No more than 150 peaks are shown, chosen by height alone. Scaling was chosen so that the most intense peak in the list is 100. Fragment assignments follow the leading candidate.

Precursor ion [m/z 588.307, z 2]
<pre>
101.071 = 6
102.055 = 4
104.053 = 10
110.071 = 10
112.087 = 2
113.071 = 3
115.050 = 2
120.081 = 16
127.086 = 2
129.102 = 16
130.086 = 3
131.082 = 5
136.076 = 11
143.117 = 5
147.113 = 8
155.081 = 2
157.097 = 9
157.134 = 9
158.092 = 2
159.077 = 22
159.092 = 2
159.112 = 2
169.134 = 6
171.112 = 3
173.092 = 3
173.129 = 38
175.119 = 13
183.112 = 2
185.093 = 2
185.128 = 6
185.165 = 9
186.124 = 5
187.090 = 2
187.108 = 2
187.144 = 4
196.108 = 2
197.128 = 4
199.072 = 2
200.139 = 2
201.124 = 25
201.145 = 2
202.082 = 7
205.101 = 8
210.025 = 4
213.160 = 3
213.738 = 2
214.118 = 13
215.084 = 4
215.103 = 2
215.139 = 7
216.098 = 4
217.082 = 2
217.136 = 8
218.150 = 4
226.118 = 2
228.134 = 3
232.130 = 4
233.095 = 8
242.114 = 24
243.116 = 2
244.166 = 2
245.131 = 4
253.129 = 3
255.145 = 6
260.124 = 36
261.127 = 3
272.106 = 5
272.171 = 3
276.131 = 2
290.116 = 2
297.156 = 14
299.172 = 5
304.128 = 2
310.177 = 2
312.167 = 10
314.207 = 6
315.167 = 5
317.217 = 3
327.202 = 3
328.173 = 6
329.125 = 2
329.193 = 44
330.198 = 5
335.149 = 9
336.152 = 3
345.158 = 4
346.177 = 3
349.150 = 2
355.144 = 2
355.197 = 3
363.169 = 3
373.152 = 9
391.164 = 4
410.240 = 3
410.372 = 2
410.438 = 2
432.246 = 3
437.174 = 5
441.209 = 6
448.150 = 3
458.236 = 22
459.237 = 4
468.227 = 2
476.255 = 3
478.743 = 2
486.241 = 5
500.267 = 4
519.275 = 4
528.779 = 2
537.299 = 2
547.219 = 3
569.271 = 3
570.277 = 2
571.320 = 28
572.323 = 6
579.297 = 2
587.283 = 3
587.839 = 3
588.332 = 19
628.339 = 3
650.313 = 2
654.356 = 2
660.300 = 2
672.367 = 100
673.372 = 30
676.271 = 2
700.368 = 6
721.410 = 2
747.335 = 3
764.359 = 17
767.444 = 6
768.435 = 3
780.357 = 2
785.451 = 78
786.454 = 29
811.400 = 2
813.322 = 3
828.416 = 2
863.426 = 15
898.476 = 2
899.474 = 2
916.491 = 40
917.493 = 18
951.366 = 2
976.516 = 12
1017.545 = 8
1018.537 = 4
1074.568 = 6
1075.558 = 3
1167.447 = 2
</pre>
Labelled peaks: {"175.119": "y1", "272.171": "y2", "329.193": "y3", "458.236": "y4", "571.320": "y5", "672.367": "y6", "785.451": "y7", "916.491": "y8", "1017.545": "y9", "1074.568": "y10", "159.077": "b2", "260.124": "b3", "391.164": "b4", "158.092": "y1-NH3", "255.145": "y2-NH3", "312.167": "y3-NH3", "441.209": "y4-NH3", "654.356": "y6-H2O", "328.173": "y6-NH3++", "767.444": "y7-H2O", "898.476": "y8-H2O", "899.474": "y8-NH3", "500.267": "y9-H2O++", "528.779": "y10-H2O++", "242.114": "b3-H2O", "373.152": "b4-H2O", "486.241": "b5-H2O", "700.368": "b7-H2O", "131.082": "a2", "232.130": "a3", "363.169": "a4", "579.297": "precursor-H2O++", "127.086": "internal-GP-CO", "155.081": "internal-GP", "187.144": "internal-LT-CO", "197.128": "internal-LT-H2O", "205.101": "internal-TM-CO", "215.084": "internal-TM-H2O", "215.139": "internal-LT", "217.136": "internal-ML-CO", "233.095": "internal-TM", "245.131": "internal-ML", "272.106": "internal-GTM-H2O", "290.116": "internal-GTM", "346.177": "internal-TML", "102.055": "Imm-E", "104.053": "Imm-M", "112.087": "Imm-R-NH3", "243.116": "b3-H2O isotope", "261.127": "b3 isotope", "330.198": "y3 isotope", "459.237": "y4 isotope", "572.323": "y5 isotope", "673.372": "y6 isotope", "786.454": "y7 isotope", "917.493": "y8 isotope"}
Match: TGTMLTIEGPR
Confidence: 0.99
Modified residues: none; Molecular formula: C49H86N14O17S; Calculated monoisotopic mass: 1174.6016 Da; Matched intensity: 59%; Bonds covered: 10 of 10; Precursor neutral mass: 1174.599 Da

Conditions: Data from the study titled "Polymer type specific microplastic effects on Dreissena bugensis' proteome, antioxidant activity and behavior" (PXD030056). The sample was obtained from Dreissena rostriformis bugensis. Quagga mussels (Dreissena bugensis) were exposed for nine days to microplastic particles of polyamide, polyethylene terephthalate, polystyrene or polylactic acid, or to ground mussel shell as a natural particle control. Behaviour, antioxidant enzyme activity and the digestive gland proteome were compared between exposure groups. The sample: material: digestive gland. Proteins were digested with trypsin. Mass spectrometer used: Q Exactive HF-X.